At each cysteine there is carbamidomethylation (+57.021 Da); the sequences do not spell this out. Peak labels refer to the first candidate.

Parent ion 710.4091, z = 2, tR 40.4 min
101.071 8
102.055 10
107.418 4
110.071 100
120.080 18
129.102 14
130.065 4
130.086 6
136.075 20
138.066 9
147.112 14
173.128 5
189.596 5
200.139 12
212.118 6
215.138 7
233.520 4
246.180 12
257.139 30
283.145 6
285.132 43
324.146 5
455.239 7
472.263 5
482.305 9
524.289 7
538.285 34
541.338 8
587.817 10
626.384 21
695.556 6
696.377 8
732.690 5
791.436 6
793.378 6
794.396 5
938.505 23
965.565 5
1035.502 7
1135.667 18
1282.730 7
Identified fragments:
| m/z | ion |
|---|---|
| 147.112 | y1 +K |
| 246.180 | y2 +V |
| 482.305 | y4 +HV |
| 965.565 | y8 |
| 1135.667 | y10 +GL |
| 1282.730 | y11 +F |
| 285.132 | b2 +HF |
| 455.239 | b4 +GL |
| 696.377 | b6 +QI |
| 938.505 | b8 +LE |
| 538.285 | b9^2 +H |
| 587.817 | b10^2 +V |
| 129.102 | y1-18 |
| 130.086 | y1-17 |
| 324.146 | b3-18 |
| 791.436 | b7-18 |
| 257.139 | a2 |
| 101.071 | imm(Q) |
| 102.055 | imm(E) |
| 110.071 | imm(H) |
| 120.080 | imm(F) |
Shortlist:
  HFGLQILEHVVK: very strong, 99%
Modified residues: none
Elemental formula: C67H106N18O16
Calculated monoisotopic mass: 1418.8034 Da
From protein: Exportin-5 (XPO5, Q9HAV4)
Location: 65-76
Species: Homo sapiens
Neutral mass: 1418.804 Da
Order not fixed by the main ion series: G3-L4, Q5-I6, L7-E8

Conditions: Source species: Homo sapiens. Recorded for this sample: strain: 293FT; material: cells; genotype: Flag-TMEM216 expression; treatment: Flag pull-down, bait TMEM216; extract: anti-Flag affinity eluate, SDS-PAGE gel band. Proteins were subjected to digestion with trypsin. The fragmentation method was HCD, and the measurements were made on Q Exactive.